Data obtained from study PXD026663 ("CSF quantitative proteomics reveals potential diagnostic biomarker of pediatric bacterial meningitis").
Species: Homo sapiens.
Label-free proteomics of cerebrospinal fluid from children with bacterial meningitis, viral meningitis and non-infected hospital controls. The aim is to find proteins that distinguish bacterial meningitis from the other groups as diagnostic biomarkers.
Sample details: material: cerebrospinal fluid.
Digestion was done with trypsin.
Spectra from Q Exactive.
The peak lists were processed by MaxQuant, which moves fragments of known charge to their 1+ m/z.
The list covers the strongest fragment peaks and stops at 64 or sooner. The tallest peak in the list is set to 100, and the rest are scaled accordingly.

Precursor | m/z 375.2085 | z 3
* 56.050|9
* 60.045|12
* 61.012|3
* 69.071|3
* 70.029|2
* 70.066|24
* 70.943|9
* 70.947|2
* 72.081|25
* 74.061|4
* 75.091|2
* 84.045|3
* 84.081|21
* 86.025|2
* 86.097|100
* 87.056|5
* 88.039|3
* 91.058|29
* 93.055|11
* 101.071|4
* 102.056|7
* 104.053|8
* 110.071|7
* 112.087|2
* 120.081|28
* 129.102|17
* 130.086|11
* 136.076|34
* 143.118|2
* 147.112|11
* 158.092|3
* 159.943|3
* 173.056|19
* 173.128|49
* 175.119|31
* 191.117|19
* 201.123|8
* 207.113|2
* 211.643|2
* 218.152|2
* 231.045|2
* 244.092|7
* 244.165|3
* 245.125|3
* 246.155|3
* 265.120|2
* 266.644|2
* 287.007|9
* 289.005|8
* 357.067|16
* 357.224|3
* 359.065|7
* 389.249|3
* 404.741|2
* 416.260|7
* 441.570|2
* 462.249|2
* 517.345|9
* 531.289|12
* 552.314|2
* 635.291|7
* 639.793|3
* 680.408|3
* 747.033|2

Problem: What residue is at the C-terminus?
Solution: K, lysine.

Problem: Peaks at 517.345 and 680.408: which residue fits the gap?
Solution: The residue mass of tyrosine (Y) is 163.063, which matches the gap of 163.063.

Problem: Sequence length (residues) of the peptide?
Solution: 10 residues in total.

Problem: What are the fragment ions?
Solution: 147.112: y1+, 74.061: y1++, 517.345: y4+, 680.408: y5+, 404.741: y7++, 462.249: y8++, 201.123: b2+, 129.102: y1-H2O+, 130.086: y1-NH3+, 60.045: a1+, 173.128: a2+, 244.092: internal-DGA, 84.081: imm(K-NH3), 86.097: imm(L/I), 88.039: imm(D), 112.087: imm(R-NH3), 136.076: imm(Y)

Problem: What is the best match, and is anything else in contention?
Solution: {"SIDGAYTIRK": "98%"}

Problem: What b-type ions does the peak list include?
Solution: b2.

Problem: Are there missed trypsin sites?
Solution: The missed-cleavage count is 1, with no cut after R9.